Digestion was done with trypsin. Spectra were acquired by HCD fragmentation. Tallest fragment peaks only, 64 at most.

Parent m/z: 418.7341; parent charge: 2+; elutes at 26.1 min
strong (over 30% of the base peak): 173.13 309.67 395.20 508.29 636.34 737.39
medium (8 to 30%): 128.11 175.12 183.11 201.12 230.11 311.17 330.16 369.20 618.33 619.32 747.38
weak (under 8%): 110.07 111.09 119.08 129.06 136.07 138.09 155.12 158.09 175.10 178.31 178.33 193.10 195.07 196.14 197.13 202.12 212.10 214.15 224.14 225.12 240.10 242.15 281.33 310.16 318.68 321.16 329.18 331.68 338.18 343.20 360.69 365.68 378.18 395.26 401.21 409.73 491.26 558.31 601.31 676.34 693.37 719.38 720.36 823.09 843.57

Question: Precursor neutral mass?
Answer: By the relation M = (m/z − 1.00728) × 2, M is 835.454 Da.

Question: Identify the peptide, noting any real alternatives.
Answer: VTQLGYR
Match confidence: 0.99

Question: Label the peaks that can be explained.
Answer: immonium Y = 136.07, y1-17 = 158.09, a2 = 173.13, y1 = 175.12, b2-18 = 183.11, b2 = 201.12, int. TQ-28 = 202.12, int. TQ-18 = 212.10, int. QL-28 = 214.15, int. TQ = 230.11, int. QL = 242.15, y5-17^2 = 310.16, b3-18 = 311.17, y5^2 = 318.68, y2-17 = 321.16, b3 = 329.18, y2 = 338.18, int. TQL = 343.20, y6-17^2 = 360.69, y6^2 = 369.20, y3-17 = 378.18, y3 = 395.20, prec-18^2 = 409.73, y4-17 = 491.26, y4 = 508.29, y5-17 = 619.32, y5 = 636.34, y6-18 = 719.38, y6-17 = 720.36, y6 = 737.39